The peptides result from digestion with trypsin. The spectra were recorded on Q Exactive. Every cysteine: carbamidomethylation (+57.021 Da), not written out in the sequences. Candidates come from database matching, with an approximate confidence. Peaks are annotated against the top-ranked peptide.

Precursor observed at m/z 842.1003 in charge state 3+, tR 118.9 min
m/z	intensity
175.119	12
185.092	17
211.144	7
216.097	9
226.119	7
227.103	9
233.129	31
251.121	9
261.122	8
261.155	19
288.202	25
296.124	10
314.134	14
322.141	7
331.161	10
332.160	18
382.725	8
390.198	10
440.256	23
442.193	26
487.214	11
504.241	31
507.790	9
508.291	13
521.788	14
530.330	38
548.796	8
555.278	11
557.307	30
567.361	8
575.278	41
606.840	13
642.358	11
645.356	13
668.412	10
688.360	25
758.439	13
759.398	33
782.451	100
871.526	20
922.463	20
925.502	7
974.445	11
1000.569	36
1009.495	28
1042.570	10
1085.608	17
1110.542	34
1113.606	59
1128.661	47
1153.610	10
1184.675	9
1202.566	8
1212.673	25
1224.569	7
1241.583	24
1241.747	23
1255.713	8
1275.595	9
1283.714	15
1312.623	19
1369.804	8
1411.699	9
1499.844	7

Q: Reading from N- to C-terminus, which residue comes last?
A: Lysine, symbol K.

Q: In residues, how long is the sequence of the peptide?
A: 23 residues.

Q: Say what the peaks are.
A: 261.155 y2 | 390.198 y3 | 504.241 y4 | 575.278 y5 | 688.360 y6 | 759.398 y7 | 922.463 y8 | 1009.495 y9 | 1110.542 y10 | 1241.583 y11 | 1312.623 y12 | 1411.699 y13 | 567.361 b5 | 668.412 b6 | 782.451 b7 | 440.256 b8^2 | 1042.570 b9 | 521.788 b9^2 | 1113.606 b10 | 557.307 b10^2 | 1212.673 b11 | 606.840 b11^2 | 1283.714 b12 | 642.358 b12^2 | 487.214 y4-NH3 | 175.119 b3-H2O^2 | 382.725 b7-H2O^2 | 548.796 b10-NH3^2 | 1085.608 a10 | 1184.675 a11 | 1255.713 a12 | 185.092 int(PS) | 211.144 int(LP) | 216.097 int(TN) | 233.129 int(PY-CO) | 261.122 int(PY) | 322.141 int(SYA) | 332.160 int(PYA)

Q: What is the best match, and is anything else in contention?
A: RLPSLTNPYAVAMTSYALANENK
Chance of being right: 99%

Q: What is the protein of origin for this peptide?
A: Complement component c3-1 (C3, F8R8R0), residues 1169 to 1191.

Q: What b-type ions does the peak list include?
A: b5, b6, b7, b8, b9, b10, b11 and b12.

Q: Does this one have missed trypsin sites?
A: 1 missed: after R1.